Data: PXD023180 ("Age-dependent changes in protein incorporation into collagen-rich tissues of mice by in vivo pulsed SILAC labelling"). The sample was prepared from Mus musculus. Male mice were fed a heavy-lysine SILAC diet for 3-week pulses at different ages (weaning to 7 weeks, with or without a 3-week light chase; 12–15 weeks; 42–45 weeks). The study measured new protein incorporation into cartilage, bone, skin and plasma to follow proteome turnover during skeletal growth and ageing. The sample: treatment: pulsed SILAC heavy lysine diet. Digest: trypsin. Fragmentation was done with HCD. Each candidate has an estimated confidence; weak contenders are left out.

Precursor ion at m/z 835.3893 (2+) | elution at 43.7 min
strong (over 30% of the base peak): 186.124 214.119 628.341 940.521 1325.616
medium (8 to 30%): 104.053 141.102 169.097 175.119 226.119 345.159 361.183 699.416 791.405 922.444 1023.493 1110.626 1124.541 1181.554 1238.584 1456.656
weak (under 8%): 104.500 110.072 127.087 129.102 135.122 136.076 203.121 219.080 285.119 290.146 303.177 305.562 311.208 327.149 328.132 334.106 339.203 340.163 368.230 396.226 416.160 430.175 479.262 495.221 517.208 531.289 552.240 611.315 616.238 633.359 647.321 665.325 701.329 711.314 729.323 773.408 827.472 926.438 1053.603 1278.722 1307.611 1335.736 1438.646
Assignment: NVMSGGTTMYPGIADR
Estimated probability: 0.99
Modified residues: none; Calculated mass: 1668.7600 Da; Error: +2.4 ppm; Cleavages seen: 13 of 15; Protein: Actin, alpha skeletal muscle (Acta1, P68134)
Marked peaks:
M immonium 104.053
Y immonium 136.076
y1 175.119
a2 186.124
b2 214.119
MS internal 219.080
y2 290.146
b3-H2O 327.149
b3-NH3 328.132
PGIA internal 339.203
b3 345.159
y3 361.183
y5 531.289
y6-NH3 611.315
y6 628.341
y7 791.405
y8 922.444
y9 1023.493
y10 1124.541
y11 1181.554
y12 1238.584
y13-H2O 1307.611
y13 1325.616
y14-H2O 1438.646
y14 1456.656